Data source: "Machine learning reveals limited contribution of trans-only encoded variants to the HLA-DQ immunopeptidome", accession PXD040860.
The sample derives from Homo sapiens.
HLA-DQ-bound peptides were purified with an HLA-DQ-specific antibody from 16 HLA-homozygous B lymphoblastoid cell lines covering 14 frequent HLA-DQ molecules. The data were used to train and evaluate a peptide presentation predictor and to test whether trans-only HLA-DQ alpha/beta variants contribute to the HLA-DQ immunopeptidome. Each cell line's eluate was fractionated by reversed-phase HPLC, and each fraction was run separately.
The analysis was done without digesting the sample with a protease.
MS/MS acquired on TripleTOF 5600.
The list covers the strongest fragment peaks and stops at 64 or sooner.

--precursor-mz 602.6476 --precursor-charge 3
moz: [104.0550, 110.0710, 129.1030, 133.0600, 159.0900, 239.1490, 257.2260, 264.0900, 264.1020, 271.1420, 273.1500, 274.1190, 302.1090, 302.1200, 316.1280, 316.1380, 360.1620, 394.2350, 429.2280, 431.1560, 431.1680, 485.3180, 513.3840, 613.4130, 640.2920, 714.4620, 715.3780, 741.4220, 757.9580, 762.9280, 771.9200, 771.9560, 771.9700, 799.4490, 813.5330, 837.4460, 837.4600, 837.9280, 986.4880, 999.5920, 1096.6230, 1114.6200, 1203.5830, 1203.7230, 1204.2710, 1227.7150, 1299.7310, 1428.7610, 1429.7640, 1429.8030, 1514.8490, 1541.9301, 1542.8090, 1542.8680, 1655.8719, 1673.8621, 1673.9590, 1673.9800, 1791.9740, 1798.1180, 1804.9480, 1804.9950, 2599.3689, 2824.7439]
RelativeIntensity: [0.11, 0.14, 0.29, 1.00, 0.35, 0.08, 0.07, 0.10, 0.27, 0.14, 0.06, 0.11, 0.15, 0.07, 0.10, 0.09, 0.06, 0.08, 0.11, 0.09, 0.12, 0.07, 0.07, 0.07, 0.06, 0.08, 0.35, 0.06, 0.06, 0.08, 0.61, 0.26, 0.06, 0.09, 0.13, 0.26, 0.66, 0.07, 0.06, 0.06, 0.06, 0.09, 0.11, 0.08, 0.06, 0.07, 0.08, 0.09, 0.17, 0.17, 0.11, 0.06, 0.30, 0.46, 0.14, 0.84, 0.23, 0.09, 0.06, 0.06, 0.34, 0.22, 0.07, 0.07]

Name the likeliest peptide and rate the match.
KKVEKTVWDWELMN - very strong, 99%

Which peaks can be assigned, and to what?
immonium M = 104.0550 | b2 2+ = 129.1030 | y1 = 133.0600 | immonium W = 159.0900 | y2 = 264.1020 | int. WD-CO = 274.1190 | int. WD = 302.1090 | int. WE = 316.1280 | y3-NH3 = 360.1620 | int. DWE = 431.1560 | b4 = 485.3180 | b5 = 613.4130 | b6 = 714.4620 | b11 2+ = 715.3780 | b12-H2O 2+ = 762.9280 | b12 2+ = 771.9200 | b7 = 813.5330 | b13 2+ = 837.4460 | b8 = 999.5920 | b9-H2O = 1096.6230 | b9 = 1114.6200 | b11 = 1429.7640 | a12 = 1514.8490 | b12 = 1542.8090 | b13-H2O = 1655.8719 | b13 = 1673.8621

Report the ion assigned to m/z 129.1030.
For m/z 129.1030, the assignment is b2 2+: the first 2 residues (KK), charge 2+.

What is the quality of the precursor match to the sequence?
The calculated value is m/z 602.6467, and the resulting error is +1.5 ppm.